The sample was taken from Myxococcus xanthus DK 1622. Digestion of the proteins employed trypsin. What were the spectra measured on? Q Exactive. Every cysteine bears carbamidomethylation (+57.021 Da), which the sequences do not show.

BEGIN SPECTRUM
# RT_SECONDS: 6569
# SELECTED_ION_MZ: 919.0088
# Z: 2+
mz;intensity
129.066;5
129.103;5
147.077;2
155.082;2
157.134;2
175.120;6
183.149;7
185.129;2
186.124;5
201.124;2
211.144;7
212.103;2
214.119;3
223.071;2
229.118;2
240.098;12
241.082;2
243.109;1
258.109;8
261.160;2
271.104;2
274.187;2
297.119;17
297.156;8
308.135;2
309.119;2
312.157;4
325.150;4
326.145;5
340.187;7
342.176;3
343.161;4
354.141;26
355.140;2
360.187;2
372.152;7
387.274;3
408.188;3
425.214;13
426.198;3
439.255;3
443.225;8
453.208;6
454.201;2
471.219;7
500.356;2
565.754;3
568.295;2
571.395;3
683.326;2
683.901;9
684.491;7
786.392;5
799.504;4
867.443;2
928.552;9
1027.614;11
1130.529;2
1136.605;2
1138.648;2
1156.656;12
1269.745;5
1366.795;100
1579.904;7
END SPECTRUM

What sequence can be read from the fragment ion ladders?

With m/z 919.0088 and charge 2+, the precursor has a neutral mass of 1836.003 Da.

y series, C-terminal residue first, counted from water plus a proton (19.018):
y1 175.120: +156.102 = R
y2 274.187: +99.067 = V
y3 387.274: +113.087 = L/I
y4 500.356: +113.082 = L/I
y5 571.395: +71.039 = A
y7 799.504: +228.109 = a gap that could be D + L/I, or E + V, or M + P
y8 928.552: +129.048 = E
y9 1027.614: +99.062 = V
y10 1156.656: +129.042 = E
y11 1269.745: +113.089 = L/I
y12 1366.795: +97.050 = P
y? 1579.904: +213.109 = a gap that could be G + R, or N + V
From the last y ion up to MH+: 257.11 = a gap that could be A + W, or E + Q

b ladder (N-terminus first), start = proton (1.007):
b2 258.109: +257.102 = a gap that could be A + W, or C(+57.02) + P, or E + Q
b? 372.152: +114.043 = perhaps N, or G + G
b? 471.219: +99.067 = V

So far the sequence reads <gap 257.102><gap 114.043>VPLEVE<gap 228.109>ALLVR, with masses in place of the unread parts. Mass does not tell L from I, so L stands for either.

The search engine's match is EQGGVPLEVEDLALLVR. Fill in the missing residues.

Gap 257.102 -> EQ (257.101)
Gap 114.043 -> GG (114.043)
Gap 228.109 -> DL (228.111)
The whole peptide comes to 1835.999 Da, against 1836.003 measured.

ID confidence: confident
What each peak is:
  175.120 y1 +R
  274.187 y2 +V
  387.274 y3 +L
  500.356 y4 +L
  571.395 y5 +A
  799.504 y7 +DL
  928.552 y8 +E
  1027.614 y9 +V
  1156.656 y10 +E
  1269.745 y11 +L
  1366.795 y12 +P
  683.901 y12^2
  1579.904 y15 +GGV
  258.109 b2 +EQ
  372.152 b4 +GG
  471.219 b5 +V
  1138.648 y10-H2O
  240.098 b2-H2O
  241.082 b2-NH3
  297.119 b3-H2O
  354.141 b4-H2O
  453.208 b5-H2O
  443.225 a5
  157.134 internal-LA-CO
  183.149 internal-PL-CO
  185.129 internal-LA
  201.124 internal-EV-CO
  211.144 internal-PL
  214.119 internal-GGV
  229.118 internal-EV
  243.109 internal-QGG
  340.187 internal-PLE
  342.176 internal-QGGV
  439.255 internal-VPLE
  568.295 internal-PLEVE
  683.326 internal-PLEVED